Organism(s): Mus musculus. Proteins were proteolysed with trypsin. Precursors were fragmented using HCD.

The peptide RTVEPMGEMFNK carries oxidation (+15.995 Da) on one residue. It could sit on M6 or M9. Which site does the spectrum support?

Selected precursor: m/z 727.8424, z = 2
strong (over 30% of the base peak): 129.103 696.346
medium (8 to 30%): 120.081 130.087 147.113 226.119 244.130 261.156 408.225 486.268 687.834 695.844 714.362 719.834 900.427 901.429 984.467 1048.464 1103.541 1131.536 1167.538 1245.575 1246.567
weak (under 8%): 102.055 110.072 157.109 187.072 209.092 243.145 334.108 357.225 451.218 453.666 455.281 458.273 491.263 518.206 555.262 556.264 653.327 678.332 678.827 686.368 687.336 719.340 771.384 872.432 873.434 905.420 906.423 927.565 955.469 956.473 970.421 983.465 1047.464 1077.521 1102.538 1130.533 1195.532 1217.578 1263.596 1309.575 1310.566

b_6 at 714.362, b_7 at 771.384 and b_8 at 900.427 can be explained by M9 but not by M6. The modification is on M9: RTVEPMGEM(ox)FNK.

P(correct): 99%
Annotation: {"y_1": 147.113, "y_2": 261.156, "y_3": 408.225, "y_4": 555.262, "b_3": 357.225, "b_4": 486.268, "b_6": 714.362, "b_7": 771.384, "b_8": 900.427, "b_9": 1047.464, "y_1-18": 129.103, "y_1-17": 130.087, "y_2-18": 243.145, "y_2-17": 244.130, "y_4-64": 491.263, "y_8-64": 905.420, "b_6-18": 696.346, "b_9-64": 983.465, "b_10-64": 1130.533, "a_4": 458.273, "a_6": 686.368, "a_8": 872.432, "precursor-64^2": 695.844, "internal GE": 187.072, "internal GEM(ox)": 334.108, "E immonium": 102.055, "F immonium": 120.081}